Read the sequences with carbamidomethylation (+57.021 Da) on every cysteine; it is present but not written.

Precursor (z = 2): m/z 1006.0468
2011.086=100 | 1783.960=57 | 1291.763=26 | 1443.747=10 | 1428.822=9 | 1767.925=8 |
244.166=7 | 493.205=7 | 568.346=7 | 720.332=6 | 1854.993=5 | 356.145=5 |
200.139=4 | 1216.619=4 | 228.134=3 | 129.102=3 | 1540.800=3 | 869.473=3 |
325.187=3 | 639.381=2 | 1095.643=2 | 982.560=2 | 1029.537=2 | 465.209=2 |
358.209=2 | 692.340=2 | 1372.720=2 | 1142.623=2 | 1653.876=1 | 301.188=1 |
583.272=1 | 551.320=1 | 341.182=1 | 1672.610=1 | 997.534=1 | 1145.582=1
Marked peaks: 129.102: y1-H2O, 200.139: a2, 228.134: b2, 244.166: y2, 997.534: p-NH3^2, 1767.925: b16, 1783.960: y16, 2011.086: p
Peptide: LNKSESAEHTIPSLFLPK (60%)

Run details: The sample analysed here came from Homo sapiens. Recorded for this sample: strain: Jurkat T cells with heavy-labelled Raji B cells; material: PD-1-OST affinity-purified complexes from cell lysate; extract: Strep-Tactin affinity purification. Enzymatic digestion was performed using trypsin. Instrument | Orbitrap Fusion Lumos. Peaks come from MaxQuant's processed lists, in which most multiply charged fragments are given as 1+.